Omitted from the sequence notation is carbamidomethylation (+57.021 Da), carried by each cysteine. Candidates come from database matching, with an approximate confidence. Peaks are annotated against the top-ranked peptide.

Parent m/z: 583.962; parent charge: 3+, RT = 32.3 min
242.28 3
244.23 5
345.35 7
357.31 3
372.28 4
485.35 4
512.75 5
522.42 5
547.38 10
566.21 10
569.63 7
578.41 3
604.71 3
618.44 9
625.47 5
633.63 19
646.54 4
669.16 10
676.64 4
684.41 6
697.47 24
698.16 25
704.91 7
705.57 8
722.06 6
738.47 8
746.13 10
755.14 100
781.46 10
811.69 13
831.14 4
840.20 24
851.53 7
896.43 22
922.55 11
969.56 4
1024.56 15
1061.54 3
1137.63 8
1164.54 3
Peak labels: 242.28 b3, 345.35 y3, 357.31 b4, 512.75 y9++, 547.38 y5, 569.63 y10++, 618.44 y6, 633.63 y12++, 669.16 y13++, 697.47 y14++, 746.13 y15-H2O++, 755.14 y15++, 781.46 y7, 811.69 y16++, 831.14 y17-H2O++, 840.20 y17++, 896.43 y8, 969.56 b11, 1024.56 y9, 1137.63 y10
Sequence: AGIDGAGALKDYASDLGR (confidence 99%)
Modified residues: none | Explained intensity: 70% | Residues whose order the peaks leave open: G7-A8, S14-D15, L16-R18

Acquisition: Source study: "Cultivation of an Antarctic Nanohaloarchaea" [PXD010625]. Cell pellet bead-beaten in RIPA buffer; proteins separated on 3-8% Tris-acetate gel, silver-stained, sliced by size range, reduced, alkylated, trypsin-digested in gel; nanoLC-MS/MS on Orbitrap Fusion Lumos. Sample details: run type: fraction series; organism: Candidatus Nanohaloarchaeum antarcticus with Halorubrum lacusprofundi (enrichment co-culture); material: cells (whole cell protein extract); extract: SDS-PAGE gel slice, in-gel trypsin digest; fraction: gel slice below 52 kDa. The peptides result from digestion with trypsin. Spectra from Orbitrap Fusion Lumos. MS2 resolution: low (0.5 m/z tolerance).